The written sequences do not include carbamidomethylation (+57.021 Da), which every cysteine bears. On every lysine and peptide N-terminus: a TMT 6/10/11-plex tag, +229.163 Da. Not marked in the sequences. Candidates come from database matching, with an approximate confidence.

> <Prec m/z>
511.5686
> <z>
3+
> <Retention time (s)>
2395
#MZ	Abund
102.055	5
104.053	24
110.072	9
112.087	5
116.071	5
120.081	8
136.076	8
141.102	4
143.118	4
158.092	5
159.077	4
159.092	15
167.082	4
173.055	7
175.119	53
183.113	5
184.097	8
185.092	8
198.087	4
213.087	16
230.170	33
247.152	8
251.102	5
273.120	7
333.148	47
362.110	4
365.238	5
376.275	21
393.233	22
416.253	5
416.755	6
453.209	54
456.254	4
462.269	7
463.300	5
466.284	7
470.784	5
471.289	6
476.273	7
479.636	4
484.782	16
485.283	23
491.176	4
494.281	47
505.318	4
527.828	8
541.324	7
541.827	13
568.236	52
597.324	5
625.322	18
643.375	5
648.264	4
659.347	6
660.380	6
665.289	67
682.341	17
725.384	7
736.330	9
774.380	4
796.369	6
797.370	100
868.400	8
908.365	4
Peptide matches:
1) YTMGDAPDYDR - very strong, 99%
Formula: C63[13C]4H98N15[15N]O23S | Explained intensity: 71% | Bond coverage: 9 of 10 | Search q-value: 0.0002 | Precursor neutral mass: 1531.684 Da | Order taken from the database: Y9-D10
Peak identities: 104.053 -> immonium M, 112.087 -> immonium R-NH3, 136.076 -> immonium Y, 158.092 -> y1-NH3, 173.055 -> GD internal, 175.119 -> y1, 185.092 -> PD-CO internal, 213.087 -> PD internal, 230.170 -> whole tag, 273.120 -> y2-NH3, 333.148 -> y5^2+, 365.238 -> a1, 393.233 -> b1, 453.209 -> y3, 466.284 -> a2, 476.273 -> b2-H2O, 491.176 -> PDYD internal, 494.281 -> b2, 568.236 -> y4, 597.324 -> a3, 625.322 -> b3, 648.264 -> y5-NH3, 665.289 -> y5, 682.341 -> b4, 736.330 -> y6, 797.370 -> b5, 868.400 -> b6

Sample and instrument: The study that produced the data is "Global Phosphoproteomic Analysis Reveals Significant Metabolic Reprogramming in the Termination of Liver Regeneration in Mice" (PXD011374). The sample comes from Mus musculus. Sample conditions: material: liver; extract: phosphopeptides (IMAC enrichment). Digestion protease: trypsin. Acquisition details: instrument Q Exactive Plus, fragmentation HCD.